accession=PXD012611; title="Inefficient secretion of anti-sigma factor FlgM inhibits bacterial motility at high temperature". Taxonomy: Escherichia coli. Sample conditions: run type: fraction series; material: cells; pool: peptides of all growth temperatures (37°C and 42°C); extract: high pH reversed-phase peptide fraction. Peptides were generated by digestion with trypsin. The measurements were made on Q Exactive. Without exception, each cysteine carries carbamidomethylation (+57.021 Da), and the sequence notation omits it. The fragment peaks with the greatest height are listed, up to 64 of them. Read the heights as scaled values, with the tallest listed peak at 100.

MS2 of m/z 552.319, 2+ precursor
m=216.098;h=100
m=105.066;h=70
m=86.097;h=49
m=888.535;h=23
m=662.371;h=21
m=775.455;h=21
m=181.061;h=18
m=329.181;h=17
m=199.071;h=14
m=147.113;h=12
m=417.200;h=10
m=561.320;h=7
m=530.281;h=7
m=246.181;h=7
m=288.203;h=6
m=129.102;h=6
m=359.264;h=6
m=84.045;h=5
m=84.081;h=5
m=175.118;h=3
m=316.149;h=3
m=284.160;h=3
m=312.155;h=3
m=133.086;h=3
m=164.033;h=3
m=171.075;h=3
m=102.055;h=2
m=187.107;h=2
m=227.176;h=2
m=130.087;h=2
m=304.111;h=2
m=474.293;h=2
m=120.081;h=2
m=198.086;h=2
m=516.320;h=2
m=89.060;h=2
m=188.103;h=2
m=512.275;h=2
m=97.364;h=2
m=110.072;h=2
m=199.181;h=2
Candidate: SQLLTSDLVK
Estimated confidence: firm
Other candidates: none
Mods: none
Elemental formula: C48H86N12O17
Calculated mass: 1102.6234 Da
Bond coverage: 8 of 9
Source protein: Outer membrane lipoprotein DolP (dolP, P64598)
Location: 134-143
Protein's organism: Escherichia coli
Interpreted peaks: immonium Q-NH3 (84.045), immonium K-NH3 (84.081), immonium L/I (86.097), y1-H2O (129.102), y1-NH3 (130.087), y1 (147.113), a2 (188.103), b2-H2O (198.086), b2-NH3 (199.071), internal LL-CO (199.181), b2 (216.098), internal LL (227.176), y2 (246.181), internal TSD (304.111), b3-NH3 (312.155), internal SDL (316.149), b3 (329.181), y3 (359.264), internal LTSD (417.200), y4 (474.293), y5 (561.320), y6 (662.371), y7 (775.455), y8 (888.535)